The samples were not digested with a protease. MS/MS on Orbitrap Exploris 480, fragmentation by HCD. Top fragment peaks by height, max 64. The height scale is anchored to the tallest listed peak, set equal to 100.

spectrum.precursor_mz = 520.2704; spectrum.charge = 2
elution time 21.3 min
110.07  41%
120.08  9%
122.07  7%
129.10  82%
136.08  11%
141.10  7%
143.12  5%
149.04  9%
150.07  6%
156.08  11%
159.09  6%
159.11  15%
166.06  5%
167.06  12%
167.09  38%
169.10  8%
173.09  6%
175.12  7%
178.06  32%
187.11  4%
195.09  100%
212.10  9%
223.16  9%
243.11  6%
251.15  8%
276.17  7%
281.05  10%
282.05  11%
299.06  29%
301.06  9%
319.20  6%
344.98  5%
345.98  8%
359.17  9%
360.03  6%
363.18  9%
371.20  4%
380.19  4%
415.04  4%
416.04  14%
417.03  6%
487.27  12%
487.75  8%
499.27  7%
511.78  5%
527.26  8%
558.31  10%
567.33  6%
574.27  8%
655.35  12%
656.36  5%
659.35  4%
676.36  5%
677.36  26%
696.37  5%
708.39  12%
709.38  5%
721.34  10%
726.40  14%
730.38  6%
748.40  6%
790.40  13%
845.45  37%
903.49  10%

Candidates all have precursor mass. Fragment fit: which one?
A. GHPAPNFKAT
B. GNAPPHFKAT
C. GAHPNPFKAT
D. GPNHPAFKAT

Answer: A
Series b and y, matched ions: 8 for A, 4 for B, 5 for C and 3 for D.

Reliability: secure
Ion assignments: 195.09: b_2, 110.07: imm(H), 167.09: a_2, 845.45: y_8, 677.36: y_6, 487.27: PNFK internal, 721.34: b_7, 558.31: PNFKA internal, 120.08: imm(F), 359.17: PNF internal, 363.18: b_4, 527.26: PAPNF internal, 574.27: b_6, 730.38: y_7-18, 173.09: y_2-18, 319.20: y_3, 748.40: y_7, 380.19: PAPN internal, 659.35: y_6-18